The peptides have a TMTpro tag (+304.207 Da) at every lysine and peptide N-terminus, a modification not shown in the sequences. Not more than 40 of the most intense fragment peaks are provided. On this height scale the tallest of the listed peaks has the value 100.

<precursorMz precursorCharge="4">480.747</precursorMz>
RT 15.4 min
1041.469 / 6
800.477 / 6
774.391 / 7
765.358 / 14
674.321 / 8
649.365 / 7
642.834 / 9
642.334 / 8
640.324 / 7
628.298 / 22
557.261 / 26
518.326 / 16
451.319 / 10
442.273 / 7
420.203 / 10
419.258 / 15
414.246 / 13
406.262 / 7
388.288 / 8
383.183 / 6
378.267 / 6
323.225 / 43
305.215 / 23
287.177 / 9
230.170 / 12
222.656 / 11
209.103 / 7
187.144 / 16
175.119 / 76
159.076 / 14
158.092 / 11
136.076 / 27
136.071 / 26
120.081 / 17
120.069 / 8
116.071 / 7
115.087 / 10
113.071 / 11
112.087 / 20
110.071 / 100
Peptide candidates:
* TGTITTFEHAHNMR: 0.99
Mods: only the fixed ones; Calculated monoisotopic mass: 1918.9644 Da; Bonds covered: 7 of 13; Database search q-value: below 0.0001; From protein: Elongation factor 2 (EEF2, P13639); Location: 482-495; Protein's organism: Homo sapiens
Matched peaks: {"immonium H": 110.071, "immonium R-17": 112.087, "immonium F": 120.081, "y1-17": 158.092, "internal GT": 159.076, "y1": 175.119, "internal HA": 209.103, "cleaved tag": 305.215, "a1": 378.267, "y6(2+)": 383.183, "b1": 406.262, "y3": 420.203, "y4": 557.261, "y5": 628.298, "y6": 765.358, "y8": 1041.469}

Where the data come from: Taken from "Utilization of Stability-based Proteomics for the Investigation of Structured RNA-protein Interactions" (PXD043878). The sample originates from Homo sapiens. Conditions of this sample: strain: LNCaP; material: nuclear lysate. The sample was digested using trypsin. Fragmentation by HCD; spectra measured on Orbitrap Exploris 480.